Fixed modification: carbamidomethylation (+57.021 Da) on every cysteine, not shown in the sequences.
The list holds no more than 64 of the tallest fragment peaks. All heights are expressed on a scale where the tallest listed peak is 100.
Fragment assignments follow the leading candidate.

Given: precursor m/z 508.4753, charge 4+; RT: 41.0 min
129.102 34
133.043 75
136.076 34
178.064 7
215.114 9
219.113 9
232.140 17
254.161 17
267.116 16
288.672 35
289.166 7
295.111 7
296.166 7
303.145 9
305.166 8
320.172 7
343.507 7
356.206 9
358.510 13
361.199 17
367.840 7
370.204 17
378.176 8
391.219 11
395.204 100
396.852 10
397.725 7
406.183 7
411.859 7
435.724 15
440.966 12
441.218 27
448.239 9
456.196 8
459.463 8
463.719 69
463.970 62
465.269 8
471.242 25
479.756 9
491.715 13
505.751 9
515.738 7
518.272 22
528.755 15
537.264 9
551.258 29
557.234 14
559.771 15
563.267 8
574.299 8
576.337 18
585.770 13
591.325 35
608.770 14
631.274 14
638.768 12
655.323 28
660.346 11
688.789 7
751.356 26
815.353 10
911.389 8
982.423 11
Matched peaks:
m/z 232.14: y2
m/z 395.20: y3
m/z 655.32: y5
m/z 815.35: y6
m/z 563.27: b5
m/z 528.76: b9^2
m/z 608.77: b10^2
m/z 406.18: b10^3
m/z 688.79: b11^2
m/z 215.11: y2-NH3
m/z 378.18: y3-NH3
m/z 591.33: y5-CH4SO
m/z 751.36: y6-CH4SO
m/z 911.39: y7-CH4SO
m/z 982.42: y8-CH4SO
m/z 391.22: int. PRH
m/z 448.24: int. PRHG
m/z 576.34: int. PRHGK
m/z 133.04: Imm-C(cam)
m/z 136.08: Imm-Y
Proposed peptide: DPRHGKYMACCM[Oxidation]LYRG
ID confidence: high
Modifications: oxidation on M12
Chemical formula: C84H131N27O24S4
Precursor mass error: -1.1 ppm
Bonds covered: 6 of 15
Observed mass: 2029.872 Da
Residues the ladder does not order: D1-G5, K6-A9, M12-L13, R15-G16

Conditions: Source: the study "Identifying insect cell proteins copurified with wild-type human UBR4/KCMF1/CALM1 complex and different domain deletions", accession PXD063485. The analysed material came from Trichoplusia ni. Recorded for this sample: strain: High Five cells; material: purified recombinant human UBR4/KCMF1/CALM1 complex with copurified insect proteins; extract: HisTrap affinity and size-exclusion purification. Protease used: Asp-N. Fragment spectra were generated by HCD and measured on Orbitrap Exploris 480.